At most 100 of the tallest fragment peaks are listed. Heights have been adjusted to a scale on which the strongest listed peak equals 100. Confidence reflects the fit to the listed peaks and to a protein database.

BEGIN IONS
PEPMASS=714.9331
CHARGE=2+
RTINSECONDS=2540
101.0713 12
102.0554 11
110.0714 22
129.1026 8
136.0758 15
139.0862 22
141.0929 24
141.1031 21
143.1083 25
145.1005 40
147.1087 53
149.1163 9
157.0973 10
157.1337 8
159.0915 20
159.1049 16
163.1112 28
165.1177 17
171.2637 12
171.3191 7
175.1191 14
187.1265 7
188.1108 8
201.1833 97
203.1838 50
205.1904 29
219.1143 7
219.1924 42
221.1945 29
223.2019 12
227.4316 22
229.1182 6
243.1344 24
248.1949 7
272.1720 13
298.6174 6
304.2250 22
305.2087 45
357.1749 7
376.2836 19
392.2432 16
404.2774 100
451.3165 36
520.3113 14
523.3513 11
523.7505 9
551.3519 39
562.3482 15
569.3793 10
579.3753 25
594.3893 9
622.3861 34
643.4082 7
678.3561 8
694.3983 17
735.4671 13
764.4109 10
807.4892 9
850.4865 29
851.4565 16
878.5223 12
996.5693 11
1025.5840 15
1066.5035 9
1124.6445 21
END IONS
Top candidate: (itraq8)-VFALDQK(itraq8)
P(correct): 99%
Modifications: an iTRAQ 8-plex tag on the N-terminus and an iTRAQ 8-plex tag on K7
Calculated monoisotopic mass: 1427.8598 Da
Precursor mass error: -5.7 ppm
Share of listed intensity explained: 33%
Bonds covered: 6 of 6
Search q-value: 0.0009
Residues whose order the peaks leave open: none
Peak assignments: [(101.0713, "immonium Q"), (305.2087, "intact tag"), (357.1749, "internal-LDQ"), (376.2836, "a1"), (404.2774, "b1"), (451.3165, "y1"), (523.3513, "a2"), (551.3519, "b2"), (562.3482, "y2-NH3"), (579.3753, "y2"), (594.3893, "a3"), (622.3861, "b3"), (694.3983, "y3"), (735.4671, "b4"), (807.4892, "y4"), (850.4865, "b5"), (878.5223, "y5"), (1025.5840, "y6")]

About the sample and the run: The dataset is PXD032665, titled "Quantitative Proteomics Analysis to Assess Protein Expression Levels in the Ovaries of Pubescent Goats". The specimen is from Capra hircus. Protease for the digest: trypsin. Spectra were acquired on Q Exactive HF.